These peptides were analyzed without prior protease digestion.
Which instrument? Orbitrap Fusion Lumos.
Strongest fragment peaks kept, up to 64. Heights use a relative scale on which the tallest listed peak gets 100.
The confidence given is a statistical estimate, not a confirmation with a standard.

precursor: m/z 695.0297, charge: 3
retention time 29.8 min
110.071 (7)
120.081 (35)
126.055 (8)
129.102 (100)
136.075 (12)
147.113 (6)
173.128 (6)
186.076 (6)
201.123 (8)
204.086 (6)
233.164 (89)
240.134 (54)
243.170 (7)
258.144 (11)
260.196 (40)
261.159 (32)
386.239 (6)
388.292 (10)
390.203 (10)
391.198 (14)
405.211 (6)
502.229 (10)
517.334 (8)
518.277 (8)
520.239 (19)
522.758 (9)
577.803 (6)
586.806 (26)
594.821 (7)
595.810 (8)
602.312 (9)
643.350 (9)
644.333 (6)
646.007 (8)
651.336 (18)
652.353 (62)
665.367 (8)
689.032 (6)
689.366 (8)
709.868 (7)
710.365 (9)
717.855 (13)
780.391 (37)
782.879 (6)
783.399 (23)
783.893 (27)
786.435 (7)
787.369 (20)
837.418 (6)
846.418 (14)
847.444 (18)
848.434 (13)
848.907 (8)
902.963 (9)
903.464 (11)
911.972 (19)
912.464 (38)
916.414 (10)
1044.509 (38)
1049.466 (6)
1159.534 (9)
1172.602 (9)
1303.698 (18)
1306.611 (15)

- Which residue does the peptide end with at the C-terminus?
  L/I = leucine or isoleucine.

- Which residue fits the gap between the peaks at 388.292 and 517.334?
  They sit 129.042 apart, and that matches glutamate (E) (residue mass 129.043).

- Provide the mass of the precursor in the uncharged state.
  Result 2082.067 Da; calc: (m/z − 1.00728) × 3.

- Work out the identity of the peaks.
  imm F 120.08 | imm Y 136.08 | a(2) 233.16 | internal-EK-H2O 240.13 | y(2)-NH3 243.17 | internal-EK 258.14 | y(2) 260.20 | b(2) 261.16 | internal-EKK 386.24 | y(3) 388.29 | b(3) 390.20 | internal-KFD 391.20 | internal-EKF 405.21 | y(4) 517.33 | internal-EKFD 520.24 | y(10)-H2O 2+ 594.82 | y(11)-H2O 2+ 643.35 | y(16) 3+ 646.01 | y(11) 2+ 652.35 | b(5) 665.37 | prec-H2O 3+ 689.03 | prec-H2O 3+ M+1 689.37 | y(12) 2+ 709.87 | y(12) 2+ M+1 710.37 | b(12)-NH3 2+ 717.86 | b(6) 780.39 | y(13) 2+ 783.40 | y(7) 786.44 | y(14) 2+ 847.44 | y(15)-H2O 2+ 902.96 | y(15)-H2O 2+ M+1 903.46 | y(15) 2+ 911.97 | y(11) 1303.70

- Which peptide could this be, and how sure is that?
  FIEKFDPTYRPGDEKKL, probability 0.99